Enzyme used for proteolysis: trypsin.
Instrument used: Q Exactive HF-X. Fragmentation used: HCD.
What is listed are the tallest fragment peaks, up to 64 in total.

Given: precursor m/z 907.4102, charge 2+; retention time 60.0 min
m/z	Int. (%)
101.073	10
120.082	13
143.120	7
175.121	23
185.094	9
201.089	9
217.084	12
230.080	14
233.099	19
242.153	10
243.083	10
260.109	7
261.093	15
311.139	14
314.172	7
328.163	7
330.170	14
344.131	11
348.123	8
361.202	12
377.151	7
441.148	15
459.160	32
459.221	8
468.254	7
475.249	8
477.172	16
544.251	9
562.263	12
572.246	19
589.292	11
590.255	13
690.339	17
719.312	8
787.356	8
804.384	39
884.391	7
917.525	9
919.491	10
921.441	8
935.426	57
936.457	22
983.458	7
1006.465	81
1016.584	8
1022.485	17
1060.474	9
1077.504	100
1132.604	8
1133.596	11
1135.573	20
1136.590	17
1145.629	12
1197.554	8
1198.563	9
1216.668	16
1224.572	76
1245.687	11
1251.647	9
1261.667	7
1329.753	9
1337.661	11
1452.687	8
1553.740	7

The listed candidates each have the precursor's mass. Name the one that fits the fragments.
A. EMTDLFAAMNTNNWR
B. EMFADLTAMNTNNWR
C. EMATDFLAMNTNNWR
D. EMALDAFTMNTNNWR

Final answer: A, EMTDLFAAMNTNNWR. Compare the matched b and y ions: 16 for A, 10 for B, 10 for C and 9 for D.

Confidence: 90%
Peak identities: 1077.504: y9; 1006.465: y8; 1224.572: y10; 935.426: y7; 804.384: y6; 459.160: b4-H2O; 175.121: y1; 233.099: a2; 572.246: b5-H2O; 690.339: y5; 477.172: b4; 261.093: b2; 330.170: int(TDL); 590.255: b5; 120.082: F immonium; 217.084: int(TD); 562.263: a5; 361.202: y2; 1337.661: y11; 344.131: b3-H2O; 589.292: y4; 243.083: b2-H2O; 1060.474: y9-NH3; 475.249: y3; 787.356: y6-NH3; 719.312: b6-H2O; 1452.687: y12; 1553.740: y13